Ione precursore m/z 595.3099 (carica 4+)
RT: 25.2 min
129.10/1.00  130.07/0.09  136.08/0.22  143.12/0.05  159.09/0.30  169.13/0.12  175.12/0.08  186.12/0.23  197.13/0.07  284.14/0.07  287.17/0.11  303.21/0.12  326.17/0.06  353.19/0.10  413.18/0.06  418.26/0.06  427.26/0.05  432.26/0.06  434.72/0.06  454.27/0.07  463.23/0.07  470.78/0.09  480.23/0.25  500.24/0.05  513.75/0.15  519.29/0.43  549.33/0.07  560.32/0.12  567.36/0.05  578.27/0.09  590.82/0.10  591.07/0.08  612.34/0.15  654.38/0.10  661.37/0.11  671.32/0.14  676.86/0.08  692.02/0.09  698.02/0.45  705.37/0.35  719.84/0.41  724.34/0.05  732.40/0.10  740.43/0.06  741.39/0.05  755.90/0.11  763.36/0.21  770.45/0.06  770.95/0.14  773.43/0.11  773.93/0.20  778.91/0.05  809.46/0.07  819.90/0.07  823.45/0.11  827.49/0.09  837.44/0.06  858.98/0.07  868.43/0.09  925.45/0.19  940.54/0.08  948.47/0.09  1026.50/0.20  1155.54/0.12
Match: TGKPVEKLSPWETGYWSEKR [0.99]
Molecular formula: C109H164N28O32
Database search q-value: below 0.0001
Source protein: oligopeptidase A (Amuc_2167, B2UPU6)
Protein positions: 325-344
Observed mass: 2377.210 Da
Order not fixed by the main ion series: T1-K3, P4-V5
Peak labels:
129.10/1.00 [?]  130.07/0.09 [?]  136.08/0.22 [imm. Y]  143.12/0.05 [?]  159.09/0.30 [imm. W]  169.13/0.12 [internal PV-CO]  175.12/0.08 [y1]  186.12/0.23 [internal GK]  197.13/0.07 [internal PV]  284.14/0.07 [internal PW]  287.17/0.11 [b3]  303.21/0.12 [y2]  326.17/0.06 [internal PVE]  353.19/0.10 [y5++]  413.18/0.06 [internal PWE]  418.26/0.06 [b8-H2O++]  427.26/0.05 [b8++]  432.26/0.06 [y3]  434.72/0.06 [y6++]  454.27/0.07 [internal KPVE]  463.23/0.07 [y7++]  470.78/0.09 [b9++]  480.23/0.25 [y11+++]  500.24/0.05 [?]  513.75/0.15 [y8++]  519.29/0.43 [y4]  549.33/0.07 [?]  560.32/0.12 [?]  567.36/0.05 [?]  578.27/0.09 [y9++]  590.82/0.10 [?]  591.07/0.08 [?]  612.34/0.15 [b6]  654.38/0.10 [internal PVEKLS]  661.37/0.11 [?]  671.32/0.14 [y10++]  676.86/0.08 [b12++]  692.02/0.09 [?]  698.02/0.45 [y17+++]  705.37/0.35 [y5]  719.84/0.41 [y11++]  724.34/0.05 [?]  732.40/0.10 [?]  740.43/0.06 [b7]  741.39/0.05 [?]  755.90/0.11 [b14++]  763.36/0.21 [y12++]  770.45/0.06 [?]  770.95/0.14 [?]  773.43/0.11 [?]  773.93/0.20 [?]  778.91/0.05 [?]  809.46/0.07 [?]  819.90/0.07 [y13++]  823.45/0.11 [?]  827.49/0.09 [?]  837.44/0.06 [b15++]  858.98/0.07 [?]  868.43/0.09 [y6]  925.45/0.19 [y7]  940.54/0.08 [?]  948.47/0.09 [y15++]  1026.50/0.20 [y8]  1155.54/0.12 [y9]
Likely interfering peptide: VREDSHITIRIPAGVATGSQLR/4 at m/z 594.83, with b4 500.24, y5 560.32, y6 661.37, b6 724.34, y7 732.40

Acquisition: The sample analysed here came from Akkermansia muciniphila ATCC BAA-835. The peptides result from digestion with trypsin. Note that the data were acquired on Orbitrap Exploris 480 with HCD fragmentation.